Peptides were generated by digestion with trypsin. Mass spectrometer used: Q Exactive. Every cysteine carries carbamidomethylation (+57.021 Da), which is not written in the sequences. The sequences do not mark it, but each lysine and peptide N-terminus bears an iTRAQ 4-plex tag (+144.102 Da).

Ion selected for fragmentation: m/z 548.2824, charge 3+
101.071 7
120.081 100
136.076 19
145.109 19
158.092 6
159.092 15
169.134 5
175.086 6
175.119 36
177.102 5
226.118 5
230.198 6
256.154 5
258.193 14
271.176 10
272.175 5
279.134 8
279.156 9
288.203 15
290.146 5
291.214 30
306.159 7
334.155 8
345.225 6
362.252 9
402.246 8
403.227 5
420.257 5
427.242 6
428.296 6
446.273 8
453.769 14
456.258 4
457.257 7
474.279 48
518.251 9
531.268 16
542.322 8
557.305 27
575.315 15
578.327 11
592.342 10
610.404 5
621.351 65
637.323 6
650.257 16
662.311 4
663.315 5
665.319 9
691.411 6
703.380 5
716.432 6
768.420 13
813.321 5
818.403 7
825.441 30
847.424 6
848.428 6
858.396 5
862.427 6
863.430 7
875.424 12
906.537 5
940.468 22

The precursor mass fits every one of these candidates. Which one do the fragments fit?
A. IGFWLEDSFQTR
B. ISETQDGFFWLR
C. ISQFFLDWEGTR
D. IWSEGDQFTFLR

Answer: B
Count of matched b and y ions: 2 for A, 13 for B, 3 for C and 3 for D.

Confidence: almost certain
Identified fragments: 101.071: immonium Q, 120.081: immonium F, 145.109: whole tag, 158.092: y1-NH3, 159.092: immonium W, 175.119: y1, 230.198: a1, 258.193: b1, 271.176: y2-NH3, 288.203: y2, 306.159: FW-CO internal, 334.155: FW internal, 345.225: b2, 446.273: a3, 456.258: b3-H2O, 457.257: y3-NH3, 474.279: y3, 557.305: b4-H2O, 575.315: b4, 621.351: y4, 703.380: b5, 768.420: y5, 818.403: b6, 825.441: y6, 847.424: a7, 848.428: a7 iso1, 858.396: b7-NH3, 875.424: b7, 940.468: y7